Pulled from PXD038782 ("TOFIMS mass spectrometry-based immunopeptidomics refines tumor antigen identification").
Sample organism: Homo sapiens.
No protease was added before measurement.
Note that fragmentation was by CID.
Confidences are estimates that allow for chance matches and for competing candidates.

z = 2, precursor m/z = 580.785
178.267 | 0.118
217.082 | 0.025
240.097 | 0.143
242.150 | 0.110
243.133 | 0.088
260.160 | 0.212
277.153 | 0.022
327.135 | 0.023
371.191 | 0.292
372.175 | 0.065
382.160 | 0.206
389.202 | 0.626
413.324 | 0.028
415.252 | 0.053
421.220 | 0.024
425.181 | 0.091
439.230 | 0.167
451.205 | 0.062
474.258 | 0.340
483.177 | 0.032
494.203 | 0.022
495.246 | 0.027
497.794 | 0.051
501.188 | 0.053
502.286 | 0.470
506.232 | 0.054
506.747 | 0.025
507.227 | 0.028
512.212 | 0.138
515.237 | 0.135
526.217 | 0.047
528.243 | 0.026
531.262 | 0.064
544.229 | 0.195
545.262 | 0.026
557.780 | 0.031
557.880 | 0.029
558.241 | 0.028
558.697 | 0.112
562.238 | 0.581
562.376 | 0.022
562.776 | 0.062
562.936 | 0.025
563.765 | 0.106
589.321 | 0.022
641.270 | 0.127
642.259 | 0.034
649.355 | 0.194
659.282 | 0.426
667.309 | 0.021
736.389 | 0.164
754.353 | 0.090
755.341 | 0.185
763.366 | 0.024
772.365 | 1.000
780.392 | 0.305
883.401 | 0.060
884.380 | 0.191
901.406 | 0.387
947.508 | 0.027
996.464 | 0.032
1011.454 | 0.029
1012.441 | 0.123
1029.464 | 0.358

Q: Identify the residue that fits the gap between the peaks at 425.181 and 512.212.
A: Observed 87.031, residue mass 87.032, matched to serine (S).

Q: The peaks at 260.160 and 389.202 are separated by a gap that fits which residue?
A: The peaks are 129.042 apart, matching glutamate (E) with residue mass 129.043.

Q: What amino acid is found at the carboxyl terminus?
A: L/I, that is, leucine or isoleucine.

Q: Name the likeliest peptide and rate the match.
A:
  FYNSFLEQL 99%

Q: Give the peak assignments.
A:
m/z 242.15: y2-H2O
m/z 243.13: y2-NH3
m/z 260.16: y2
m/z 371.19: y3-H2O
m/z 372.18: y3-NH3
m/z 389.20: y3
m/z 425.18: b3
m/z 494.20: b4-H2O
m/z 502.29: y4
m/z 512.21: b4
m/z 641.27: b5-H2O
m/z 642.26: b5-NH3
m/z 649.36: y5
m/z 659.28: b5
m/z 736.39: y6
m/z 754.35: b6-H2O
m/z 755.34: b6-NH3
m/z 772.37: b6
m/z 883.40: b7-H2O
m/z 884.38: b7-NH3
m/z 901.41: b7
m/z 996.46: y8-NH3
m/z 1011.45: b8-H2O
m/z 1012.44: b8-NH3
m/z 1029.46: b8

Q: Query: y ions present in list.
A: y2, y3, y4, y5 and y6.

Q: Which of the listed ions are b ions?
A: b3, b4, b5, b6, b7 and b8.

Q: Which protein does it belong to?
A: D-aminoacyl-tRNA deacylase 1 (DTD1, Q8TEA8), residues 105 to 113.